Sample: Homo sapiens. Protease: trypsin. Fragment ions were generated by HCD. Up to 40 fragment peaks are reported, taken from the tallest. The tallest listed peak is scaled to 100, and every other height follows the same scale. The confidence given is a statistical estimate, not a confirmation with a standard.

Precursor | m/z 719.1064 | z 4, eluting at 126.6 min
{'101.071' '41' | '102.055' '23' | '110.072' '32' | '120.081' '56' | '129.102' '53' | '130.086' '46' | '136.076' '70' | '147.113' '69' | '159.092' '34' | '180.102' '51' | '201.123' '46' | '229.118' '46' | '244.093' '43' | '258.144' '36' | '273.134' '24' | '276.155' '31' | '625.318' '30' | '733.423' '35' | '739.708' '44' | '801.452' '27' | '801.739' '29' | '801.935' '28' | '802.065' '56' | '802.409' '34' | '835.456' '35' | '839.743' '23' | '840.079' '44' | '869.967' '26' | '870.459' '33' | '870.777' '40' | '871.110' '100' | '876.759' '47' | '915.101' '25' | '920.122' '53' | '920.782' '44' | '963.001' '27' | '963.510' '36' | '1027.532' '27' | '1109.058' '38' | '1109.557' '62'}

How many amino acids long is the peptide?
It contains 24 residues.

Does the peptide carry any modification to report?
No, nothing to report.

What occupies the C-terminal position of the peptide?
The residue is lysine (K).

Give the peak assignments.
Q immonium 101.071, E immonium 102.055, H immonium 110.072, F immonium 120.081, y1-H2O 129.102, y1-NH3 130.086, Y immonium 136.076, y1 147.113, W immonium 159.092, a2 201.123, b2 229.118, int. DQ 244.093, y2-H2O 258.144, y2 276.155, y5 625.318, y19+++ 739.708, y14++ 801.452, y20+++ 801.739, y7 835.456, y21+++ 839.743, y21+++ isotope 840.079, y15++ 869.967, y23+++ 920.782, y17++ 963.001, y17++ isotope 963.510, y18++ 1027.532, y19++ 1109.058, y19++ isotope 1109.557

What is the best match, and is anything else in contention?
#1 IDQNWYEGEHHGRVGIFPISYVEK (99%)